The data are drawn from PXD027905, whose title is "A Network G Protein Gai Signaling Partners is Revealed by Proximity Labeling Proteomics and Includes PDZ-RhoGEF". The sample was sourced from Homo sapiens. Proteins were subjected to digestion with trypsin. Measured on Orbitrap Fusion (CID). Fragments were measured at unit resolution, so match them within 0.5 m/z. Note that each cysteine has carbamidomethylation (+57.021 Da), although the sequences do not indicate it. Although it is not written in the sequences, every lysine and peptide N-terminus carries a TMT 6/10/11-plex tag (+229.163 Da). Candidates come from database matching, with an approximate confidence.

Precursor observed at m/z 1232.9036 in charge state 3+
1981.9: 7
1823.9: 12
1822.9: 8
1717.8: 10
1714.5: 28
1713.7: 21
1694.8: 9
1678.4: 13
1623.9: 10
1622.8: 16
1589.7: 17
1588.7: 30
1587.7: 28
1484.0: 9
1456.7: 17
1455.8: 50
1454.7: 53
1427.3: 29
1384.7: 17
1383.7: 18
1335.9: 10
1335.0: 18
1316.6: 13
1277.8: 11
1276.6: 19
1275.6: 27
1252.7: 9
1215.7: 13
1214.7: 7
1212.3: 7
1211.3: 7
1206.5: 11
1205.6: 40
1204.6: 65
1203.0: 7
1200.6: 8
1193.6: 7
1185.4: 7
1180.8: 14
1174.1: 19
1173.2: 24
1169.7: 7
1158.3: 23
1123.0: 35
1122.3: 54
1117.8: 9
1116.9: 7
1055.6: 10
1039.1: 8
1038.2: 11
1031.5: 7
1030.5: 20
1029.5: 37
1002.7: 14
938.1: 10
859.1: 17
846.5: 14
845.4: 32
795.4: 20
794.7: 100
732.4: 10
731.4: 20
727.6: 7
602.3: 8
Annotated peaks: b3 at 602.3, y7 or b4 at 731.4, y15^2 at 794.7, b5 at 845.4, b5 M+1 at 846.5, y16^2 at 859.1, y18^2 at 938.1, y19^2 at 1002.7, b7 at 1029.5, b7 M+1 at 1030.5, y20^2 at 1038.2, b18^2 at 1055.6, y22^2 at 1122.3, y11 at 1204.6, y11 M+1 at 1205.6, y12 at 1275.6, y12 M+1 at 1276.6, y26^2 at 1335.0, b10 at 1383.7, b10 M+1 at 1384.7, b11 at 1454.7, b11 M+1 at 1455.8, y29^2 or b26^2 at 1484.0, y15 at 1587.7, y15 M+1 at 1588.7, b13 at 1622.8, b13 M+1 at 1623.9, b31^2 at 1713.7, b15 at 1822.9
Top hit: VSWENPSPQEAPAAESAEPSQAPCSETSEAAPR
Posterior probability: 90%
Molecular formula: C152[13C]4H239N42[15N]O59S | Error: +1.1 ppm | Share of listed intensity explained: 63% | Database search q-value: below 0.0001 | Protein match: Pleckstrin homology domain-containing family O member 2 (PLEKHO2, Q8TD55) | Position in protein: 272-304